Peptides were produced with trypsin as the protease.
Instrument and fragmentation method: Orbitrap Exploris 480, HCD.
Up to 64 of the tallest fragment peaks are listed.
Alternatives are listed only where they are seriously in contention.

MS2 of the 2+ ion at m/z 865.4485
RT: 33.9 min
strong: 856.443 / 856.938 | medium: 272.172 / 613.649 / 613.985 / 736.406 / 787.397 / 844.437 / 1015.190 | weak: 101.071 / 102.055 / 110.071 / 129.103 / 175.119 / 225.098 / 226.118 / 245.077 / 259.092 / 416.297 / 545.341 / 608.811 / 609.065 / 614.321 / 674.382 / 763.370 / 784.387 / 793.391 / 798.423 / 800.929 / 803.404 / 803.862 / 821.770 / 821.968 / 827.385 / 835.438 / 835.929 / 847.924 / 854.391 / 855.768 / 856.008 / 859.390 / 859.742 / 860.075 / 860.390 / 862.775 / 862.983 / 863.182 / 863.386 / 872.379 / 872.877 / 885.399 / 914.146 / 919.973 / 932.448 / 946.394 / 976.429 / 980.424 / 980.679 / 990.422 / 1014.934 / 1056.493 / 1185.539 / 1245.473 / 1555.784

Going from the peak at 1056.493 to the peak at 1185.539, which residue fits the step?
The two peaks differ by 129.046; this matches glutamate (E), residue mass 129.043.

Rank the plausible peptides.
EEQRVREEEEKLR [0.99]

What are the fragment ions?
175.119 is y1+, 416.297 is y3+, 545.341 is y4+, 674.382 is y5+, 736.406 is y11++, 800.929 is y12++, 259.092 is b2+, 798.423 is b6+, 1056.493 is b8+, 1185.539 is b9+, 1555.784 is b12+, 102.055 is a1+, 856.443 is parent-H2O++, 856.938 is parent-NH3++, 101.071 is Imm-Q